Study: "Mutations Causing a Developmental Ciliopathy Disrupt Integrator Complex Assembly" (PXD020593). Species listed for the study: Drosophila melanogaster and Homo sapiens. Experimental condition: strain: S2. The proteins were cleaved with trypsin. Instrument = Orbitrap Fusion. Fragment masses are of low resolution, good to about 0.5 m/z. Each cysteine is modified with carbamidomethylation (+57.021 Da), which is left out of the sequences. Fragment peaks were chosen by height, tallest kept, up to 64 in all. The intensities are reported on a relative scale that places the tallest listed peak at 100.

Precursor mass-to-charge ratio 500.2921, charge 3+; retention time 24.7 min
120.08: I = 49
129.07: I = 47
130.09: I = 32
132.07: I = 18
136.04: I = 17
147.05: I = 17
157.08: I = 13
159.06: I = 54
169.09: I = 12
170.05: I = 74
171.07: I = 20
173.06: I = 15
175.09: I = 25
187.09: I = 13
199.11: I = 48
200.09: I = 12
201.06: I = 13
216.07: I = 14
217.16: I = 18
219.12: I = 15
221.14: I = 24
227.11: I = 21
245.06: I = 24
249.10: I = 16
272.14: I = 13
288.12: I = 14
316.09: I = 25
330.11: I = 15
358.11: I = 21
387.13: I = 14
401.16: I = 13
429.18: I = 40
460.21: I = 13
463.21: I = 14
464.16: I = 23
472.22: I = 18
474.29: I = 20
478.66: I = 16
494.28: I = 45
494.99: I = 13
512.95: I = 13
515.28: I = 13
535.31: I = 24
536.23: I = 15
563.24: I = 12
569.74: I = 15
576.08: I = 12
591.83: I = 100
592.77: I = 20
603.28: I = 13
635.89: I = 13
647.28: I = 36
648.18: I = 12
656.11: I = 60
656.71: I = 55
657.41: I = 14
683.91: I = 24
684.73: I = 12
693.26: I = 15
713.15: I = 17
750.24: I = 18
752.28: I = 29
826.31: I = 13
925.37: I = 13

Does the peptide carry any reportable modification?
None to report.

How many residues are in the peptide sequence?
13 residues.

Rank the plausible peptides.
{"LLFTVVIHNDSIK": "secure"}

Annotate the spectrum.
  147.05 y1 +K
  826.31 y7
  925.37 y8 +V
  463.21 y8²⁺
  512.95 y9²⁺ +V
  563.24 y10²⁺ +T
  693.26 y12²⁺ +LF
  227.11 b2 +LL
  129.07 y1-H2O
  199.11 a2
  494.28 precursor-H2O³⁺
  120.08 immonium F

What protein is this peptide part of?
Zinc finger protein su(Hw) (su(Hw), P08970, Drosophila melanogaster), residues 832 to 844.